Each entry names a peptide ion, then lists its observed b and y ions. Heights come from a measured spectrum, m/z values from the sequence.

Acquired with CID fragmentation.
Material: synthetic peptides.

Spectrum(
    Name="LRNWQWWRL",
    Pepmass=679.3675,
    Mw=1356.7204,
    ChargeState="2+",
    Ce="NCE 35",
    peakList=[(270.192, 2.00, "b2"), (288.203, 1.00, "y2"), (384.235, 3.00, "b3"), (442.730, 1.00, "b6 2+"), (474.282, 2.00, "y3"), (544.775, 3.00, "y7 2+"), (570.315, 2.00, "b4"), (613.820, 20.00, "b8 2+"), (622.825, 100.00, "y8 2+"), (660.362, 6.00, "y4"), (698.373, 3.00, "b5"), (788.420, 1.00, "y5"), (884.453, 2.00, "b6"), (974.500, 6.00, "y6"), (1070.532, 5.00, "b7"), (1088.542, 8.00, "y7")]
)

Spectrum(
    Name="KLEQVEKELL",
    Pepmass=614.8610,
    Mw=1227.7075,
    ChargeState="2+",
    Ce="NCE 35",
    peakList=[(242.186, 3.00, "b2"), (245.186, 5.00, "y2"), (371.229, 13.00, "b3"), (428.250, 2.00, "b7 2+"), (492.772, 21.00, "b8 2+"), (499.287, 6.00, "b4"), (502.324, 9.00, "y4"), (549.314, 100.00, "b9 2+"), (550.814, 4.00, "y9 2+"), (598.356, 12.00, "b5"), (631.366, 6.00, "y5"), (727.398, 27.00, "b6"), (730.435, 5.00, "y6"), (855.493, 16.00, "b7"), (858.493, 4.00, "y7"), (984.536, 10.00, "b8"), (987.536, 9.00, "y8"), (1097.620, 2.00, "b9"), (1100.620, 8.00, "y9")]
)

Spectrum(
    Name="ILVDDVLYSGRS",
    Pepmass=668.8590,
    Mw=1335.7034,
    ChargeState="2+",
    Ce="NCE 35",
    peakList=[(227.175, 2.00, "b2"), (262.151, 1.00, "y2"), (319.172, 7.00, "y3"), (326.244, 4.00, "b3"), (406.204, 22.00, "y4"), (441.271, 3.00, "b4"), (555.775, 2.00, "y10 2+"), (556.298, 11.00, "b5"), (569.268, 37.01, "y5"), (612.317, 5.00, "y11 2+"), (616.338, 100.00, "b11 2+"), (655.366, 17.00, "b6"), (682.352, 22.00, "y6"), (768.450, 18.01, "b7"), (781.420, 7.00, "y7"), (896.447, 6.00, "y8"), (931.513, 14.00, "b8"), (1011.474, 11.00, "y9"), (1018.546, 5.00, "b9"), (1110.543, 4.00, "y10")]
)

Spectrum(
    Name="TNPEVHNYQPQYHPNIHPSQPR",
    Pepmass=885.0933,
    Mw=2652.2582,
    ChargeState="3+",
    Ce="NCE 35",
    peakList=[(272.172, 2.38, "y2"), (442.193, 4.76, "b4"), (487.262, 7.14, "y4"), (523.281, 16.67, "y9 2+"), (541.262, 7.14, "b5"), (542.246, 4.76, "b9 2+"), (584.315, 26.19, "y5"), (591.810, 7.14, "y10 2+"), (654.802, 2.38, "b11 2+"), (673.342, 4.76, "y11 2+"), (678.321, 7.14, "b6"), (721.374, 14.29, "y6"), (736.334, 4.76, "b12 2+"), (737.371, 4.76, "y12 2+"), (785.897, 54.77, "y13 2+"), (792.363, 26.19, "b7"), (804.863, 11.90, "b13 2+"), (834.458, 7.14, "y7"), (849.927, 21.44, "y14 2+"), (853.390, 21.44, "b14 2+"), (910.411, 4.76, "b15 2+"), (931.458, 30.96, "y15 2+"), (948.501, 2.38, "y8"), (955.427, 9.53, "b8"), (966.953, 2.38, "b16 2+"), (988.480, 42.88, "y16 2+"), (1035.482, 11.90, "b17 2+"), (1045.554, 45.23, "y9"), (1057.009, 100.00, "y17 2+"), (1083.485, 19.06, "b9"), (1106.543, 26.19, "y18 2+"), (1171.065, 7.14, "y19 2+"), (1182.613, 9.53, "y10"), (1191.554, 4.76, "b20 2+"), (1219.591, 38.11, "y20 2+"), (1276.613, 2.38, "y21 2+"), (1471.660, 4.76, "b12"), (1570.787, 4.76, "y13"), (1608.719, 2.38, "b13")]
)

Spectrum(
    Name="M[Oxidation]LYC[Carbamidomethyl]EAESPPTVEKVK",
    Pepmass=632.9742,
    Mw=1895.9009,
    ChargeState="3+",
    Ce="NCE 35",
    peakList=[(261.127, 5.00, "b2"), (374.276, 1.00, "y3"), (400.747, 2.00, "y7 2+"), (424.190, 7.00, "b3"), (449.274, 28.00, "y8 2+"), (492.790, 17.00, "y9 2+"), (503.319, 2.00, "y4"), (557.311, 5.00, "y10 2+"), (584.221, 3.00, "b4"), (592.830, 12.00, "y11 2+"), (602.387, 2.00, "y5"), (657.351, 12.00, "y12 2+"), (703.435, 2.00, "y6"), (713.263, 4.00, "b5"), (737.366, 32.01, "y13 2+"), (784.300, 4.00, "b6"), (800.488, 16.00, "y7"), (818.898, 100.00, "y14 2+"), (875.905, 9.00, "b15 2+"), (897.540, 10.00, "y8"), (913.343, 8.00, "b7"), (984.572, 4.00, "y9"), (1000.375, 7.00, "b8"), (1113.615, 1.00, "y10")]
)

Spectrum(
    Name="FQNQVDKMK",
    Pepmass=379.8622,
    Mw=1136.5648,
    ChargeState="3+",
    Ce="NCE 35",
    peakList=[(147.113, 10.00, "y1"), (203.628, 4.00, "y3 2+"), (261.141, 4.00, "y4 2+"), (276.134, 23.00, "b2"), (278.153, 7.00, "y2"), (310.675, 6.00, "y5 2+"), (374.705, 1.00, "y6 2+"), (390.177, 3.00, "b3"), (406.248, 9.00, "y3"), (430.717, 6.00, "b7 2+"), (431.726, 100.00, "y7 2+"), (495.755, 38.99, "y8 2+"), (496.237, 15.00, "b8 2+"), (518.236, 21.00, "b4"), (521.275, 31.01, "y4"), (617.304, 2.00, "b5"), (620.344, 9.00, "y5"), (732.331, 2.00, "b6")]
)

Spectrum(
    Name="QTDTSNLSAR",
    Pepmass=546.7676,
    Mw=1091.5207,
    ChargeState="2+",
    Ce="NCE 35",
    peakList=[(175.119, 6.00, "y1"), (230.114, 5.00, "b2"), (246.156, 17.00, "y2"), (333.188, 100.00, "y3"), (345.140, 3.00, "b3"), (374.701, 4.00, "y7 2+"), (432.215, 5.00, "y8 2+"), (446.188, 32.01, "b4"), (482.738, 2.00, "y9 2+"), (533.220, 5.00, "b5"), (560.315, 31.01, "y5"), (647.263, 41.99, "b6"), (748.395, 11.00, "y7"), (760.347, 3.00, "b7"), (847.379, 2.00, "b8"), (863.422, 23.00, "y8"), (918.416, 1.00, "b9"), (964.469, 3.00, "y9")]
)

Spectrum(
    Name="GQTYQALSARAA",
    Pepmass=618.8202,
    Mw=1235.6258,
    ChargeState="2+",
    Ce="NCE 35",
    peakList=[(186.087, 3.23, "b2"), (287.135, 6.45, "b3"), (317.193, 24.73, "y3"), (388.230, 30.10, "y4"), (394.225, 2.15, "y8 2+"), (450.198, 5.38, "b4"), (475.262, 100.00, "y5"), (475.756, 21.51, "y9 2+"), (526.280, 11.83, "y10 2+"), (538.778, 67.72, "b10 2+"), (574.296, 58.06, "b11 2+"), (578.257, 12.90, "b5"), (588.346, 36.55, "y6"), (590.309, 9.68, "y11 2+"), (649.294, 22.58, "b6"), (659.383, 32.25, "y7"), (762.378, 36.55, "b7"), (787.442, 30.10, "y8"), (849.410, 21.51, "b8"), (920.447, 15.05, "b9"), (950.505, 26.88, "y9"), (1051.553, 21.51, "y10"), (1076.548, 13.98, "b10")]
)

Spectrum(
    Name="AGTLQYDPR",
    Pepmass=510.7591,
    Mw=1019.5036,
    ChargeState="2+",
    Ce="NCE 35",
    peakList=[(175.119, 5.00, "y1"), (230.114, 3.00, "b3"), (272.172, 100.00, "y2"), (275.635, 4.00, "y4 2+"), (343.198, 6.00, "b4"), (387.199, 9.00, "y3"), (396.206, 4.00, "y6 2+"), (446.730, 5.00, "y7 2+"), (471.256, 12.00, "b5"), (475.241, 3.00, "y8 2+"), (550.262, 22.00, "y4"), (634.320, 6.00, "b6"), (678.321, 24.00, "y5"), (749.346, 83.98, "b7"), (791.405, 8.00, "y6"), (892.452, 2.00, "y7")]
)

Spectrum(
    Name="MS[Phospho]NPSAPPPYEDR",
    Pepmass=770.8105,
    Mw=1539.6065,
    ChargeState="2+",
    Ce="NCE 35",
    peakList=[(564.770, 2.00, "y10 2+"), (582.252, 3.00, "y4"), (621.791, 2.00, "y11 2+"), (668.211, 7.00, "b6"), (679.305, 2.00, "y5"), (776.357, 1.00, "y6"), (873.410, 100.00, "y7"), (944.447, 4.00, "y8"), (1128.532, 5.00, "y10")]
)

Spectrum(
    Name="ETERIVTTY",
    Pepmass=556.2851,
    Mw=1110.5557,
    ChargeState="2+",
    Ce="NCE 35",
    peakList=[(182.081, 28.00, "y1"), (231.098, 1.00, "b2"), (283.129, 52.00, "y2"), (384.177, 93.99, "y3"), (415.224, 3.00, "b7 2+"), (465.748, 33.01, "b8 2+"), (483.245, 13.00, "y4"), (516.241, 6.00, "b4"), (596.329, 4.00, "y5"), (629.325, 13.00, "b5"), (728.394, 100.00, "b6"), (752.430, 3.00, "y6"), (829.441, 48.00, "b7"), (881.473, 4.00, "y7"), (930.489, 45.00, "b8")]
)